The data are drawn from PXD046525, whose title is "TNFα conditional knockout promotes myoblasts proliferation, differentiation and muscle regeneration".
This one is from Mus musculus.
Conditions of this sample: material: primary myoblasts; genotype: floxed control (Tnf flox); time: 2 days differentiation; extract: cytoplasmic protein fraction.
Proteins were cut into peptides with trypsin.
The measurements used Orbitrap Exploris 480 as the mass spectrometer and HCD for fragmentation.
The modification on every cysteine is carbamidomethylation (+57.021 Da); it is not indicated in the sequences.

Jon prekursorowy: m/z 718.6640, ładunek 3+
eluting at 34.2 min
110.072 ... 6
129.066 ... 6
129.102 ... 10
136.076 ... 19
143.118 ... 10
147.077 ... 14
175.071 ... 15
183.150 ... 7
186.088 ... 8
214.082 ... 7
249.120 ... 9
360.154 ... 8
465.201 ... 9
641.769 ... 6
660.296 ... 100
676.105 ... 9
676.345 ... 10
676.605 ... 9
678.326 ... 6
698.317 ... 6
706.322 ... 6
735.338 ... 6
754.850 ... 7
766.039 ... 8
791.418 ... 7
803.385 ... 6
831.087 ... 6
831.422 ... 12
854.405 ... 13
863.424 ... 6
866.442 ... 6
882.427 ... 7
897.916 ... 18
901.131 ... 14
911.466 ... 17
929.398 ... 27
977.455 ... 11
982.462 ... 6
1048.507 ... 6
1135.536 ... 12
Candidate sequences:
1. SSGQSAQLLSHEPGDPPCMR: 0.90
Modifications: only the fixed ones | Calculated monoisotopic mass: 2152.9630 Da | Error: +3.3 ppm | Explained intensity: 51% | Source protein: Nuclear pore complex protein Nup93 (Nup93, Q8BJ71) | Residues the ladder does not order: G3-Q4, A6-Q7, S10-E12, P13-D15, P16-R20
Fragment assignments: 110.07 immonium H | 147.08 a2 | 175.07 b2 | 186.09 int. GQ | 214.08 b3-H2O | 360.15 b4 | 465.20 y8^2 | 641.77 y11^2 | 660.30 y5 | 698.32 y12^2 | 754.85 y13^2 | 854.41 y15^2 | 897.92 y16^2 | 929.40 y8